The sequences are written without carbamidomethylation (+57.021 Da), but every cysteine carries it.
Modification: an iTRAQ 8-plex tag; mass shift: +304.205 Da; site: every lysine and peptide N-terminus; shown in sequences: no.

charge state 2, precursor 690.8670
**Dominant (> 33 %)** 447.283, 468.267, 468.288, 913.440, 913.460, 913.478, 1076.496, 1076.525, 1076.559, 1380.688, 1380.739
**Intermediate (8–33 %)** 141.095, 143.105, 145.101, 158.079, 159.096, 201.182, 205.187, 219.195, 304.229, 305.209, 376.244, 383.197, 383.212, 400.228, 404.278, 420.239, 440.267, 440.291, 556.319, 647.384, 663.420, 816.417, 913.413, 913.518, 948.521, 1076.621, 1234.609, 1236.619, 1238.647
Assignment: YPMEGVPGAR, 90%
Elemental formula: C54[13C]7H97N16[15N]O17S; Share of listed intensity explained: 19%; Cleavages seen: 4 of 9; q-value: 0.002; Order taken from the database: M3-E4, G5-V6, P7-R10
Ion assignments: y9 (913.460); b1 (468.267); y6 (556.319); y4 (400.228); y8 (816.417); y4-NH3 (383.197)

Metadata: The sample was taken from Felis catus. Sample conditions: time: 7 days post-infection. The sample was digested using trypsin. Mass spectrometer: TripleTOF 5600.